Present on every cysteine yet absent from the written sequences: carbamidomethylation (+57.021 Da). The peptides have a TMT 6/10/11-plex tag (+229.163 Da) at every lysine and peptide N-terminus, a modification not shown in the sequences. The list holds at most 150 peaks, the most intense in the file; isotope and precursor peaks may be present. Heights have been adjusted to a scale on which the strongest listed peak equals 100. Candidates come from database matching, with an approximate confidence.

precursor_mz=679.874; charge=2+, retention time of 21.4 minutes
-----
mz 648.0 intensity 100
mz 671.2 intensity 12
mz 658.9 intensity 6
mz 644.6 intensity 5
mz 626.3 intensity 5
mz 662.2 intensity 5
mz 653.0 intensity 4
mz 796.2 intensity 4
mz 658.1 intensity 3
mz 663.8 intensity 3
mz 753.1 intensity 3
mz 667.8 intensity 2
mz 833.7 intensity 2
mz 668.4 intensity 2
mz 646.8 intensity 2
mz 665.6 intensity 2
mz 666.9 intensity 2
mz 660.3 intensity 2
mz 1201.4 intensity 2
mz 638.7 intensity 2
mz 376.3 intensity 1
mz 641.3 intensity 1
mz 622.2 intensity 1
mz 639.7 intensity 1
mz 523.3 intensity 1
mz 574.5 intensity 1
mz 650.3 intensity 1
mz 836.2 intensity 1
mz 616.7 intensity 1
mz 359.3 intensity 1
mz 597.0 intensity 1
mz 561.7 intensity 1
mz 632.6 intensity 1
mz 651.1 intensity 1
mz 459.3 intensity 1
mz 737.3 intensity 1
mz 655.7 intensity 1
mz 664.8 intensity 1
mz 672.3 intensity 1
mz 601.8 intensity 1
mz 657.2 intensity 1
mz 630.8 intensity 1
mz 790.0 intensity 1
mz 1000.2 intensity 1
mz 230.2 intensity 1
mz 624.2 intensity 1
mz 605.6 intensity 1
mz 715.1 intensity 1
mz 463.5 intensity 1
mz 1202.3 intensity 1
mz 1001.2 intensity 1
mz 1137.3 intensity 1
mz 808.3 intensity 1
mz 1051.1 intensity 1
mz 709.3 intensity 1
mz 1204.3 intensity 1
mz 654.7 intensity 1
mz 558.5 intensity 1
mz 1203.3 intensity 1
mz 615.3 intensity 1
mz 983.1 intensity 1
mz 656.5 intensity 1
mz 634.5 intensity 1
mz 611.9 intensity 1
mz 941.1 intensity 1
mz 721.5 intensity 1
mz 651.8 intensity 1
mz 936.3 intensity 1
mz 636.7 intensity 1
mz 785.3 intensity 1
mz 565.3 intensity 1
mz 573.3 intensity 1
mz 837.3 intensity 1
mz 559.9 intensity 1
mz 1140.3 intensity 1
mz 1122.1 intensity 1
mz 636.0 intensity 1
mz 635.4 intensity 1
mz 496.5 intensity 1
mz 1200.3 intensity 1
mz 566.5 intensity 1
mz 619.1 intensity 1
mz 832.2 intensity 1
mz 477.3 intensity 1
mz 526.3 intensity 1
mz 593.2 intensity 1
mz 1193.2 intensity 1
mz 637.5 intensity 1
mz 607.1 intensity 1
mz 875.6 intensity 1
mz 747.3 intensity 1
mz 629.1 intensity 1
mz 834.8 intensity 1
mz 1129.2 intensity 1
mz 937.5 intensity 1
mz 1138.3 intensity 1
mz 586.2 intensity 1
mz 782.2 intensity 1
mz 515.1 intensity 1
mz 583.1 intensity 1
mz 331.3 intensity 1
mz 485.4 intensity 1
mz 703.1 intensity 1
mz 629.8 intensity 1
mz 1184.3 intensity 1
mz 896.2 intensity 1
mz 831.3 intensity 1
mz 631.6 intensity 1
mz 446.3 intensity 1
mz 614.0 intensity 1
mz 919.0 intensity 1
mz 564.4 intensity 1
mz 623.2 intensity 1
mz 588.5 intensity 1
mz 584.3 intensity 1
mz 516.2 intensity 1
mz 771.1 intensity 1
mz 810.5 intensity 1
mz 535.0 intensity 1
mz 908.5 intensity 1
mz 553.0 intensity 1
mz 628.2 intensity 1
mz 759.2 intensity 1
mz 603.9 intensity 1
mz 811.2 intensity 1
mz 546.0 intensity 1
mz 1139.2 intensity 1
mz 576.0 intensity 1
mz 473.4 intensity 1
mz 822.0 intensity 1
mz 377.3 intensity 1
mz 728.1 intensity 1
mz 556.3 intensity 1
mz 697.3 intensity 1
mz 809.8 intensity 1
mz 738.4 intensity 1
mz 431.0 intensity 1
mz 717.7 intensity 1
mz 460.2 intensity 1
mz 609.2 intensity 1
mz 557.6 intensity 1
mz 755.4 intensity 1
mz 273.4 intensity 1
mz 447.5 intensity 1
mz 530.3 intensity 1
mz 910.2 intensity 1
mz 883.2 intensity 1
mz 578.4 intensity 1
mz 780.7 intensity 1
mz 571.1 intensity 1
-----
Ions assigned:
671.2  precursor-H2O++
Top candidate: ESQYVM[Oxidation]K (prob. 0.90)
Modified residues: oxidation on M6 | Monoisotopic mass: 1357.7317 Da | Explained intensity: 5% | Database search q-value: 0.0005 | Taxon: Homo sapiens

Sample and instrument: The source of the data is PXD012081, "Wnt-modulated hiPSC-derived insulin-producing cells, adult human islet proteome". The sample was taken from Homo sapiens. Sample conditions: run type: fraction series; material: hiPSC-derived pancreatic endocrine cells and adult pancreatic islets (mixed in TMT pool); extract: basic pH reversed-phase peptide fraction. Proteins were subjected to digestion with trypsin. The instrument in this experiment was Orbitrap Fusion; ions were fragmented by CID. Low-resolution MS/MS; allow 0.5 m/z on fragment masses.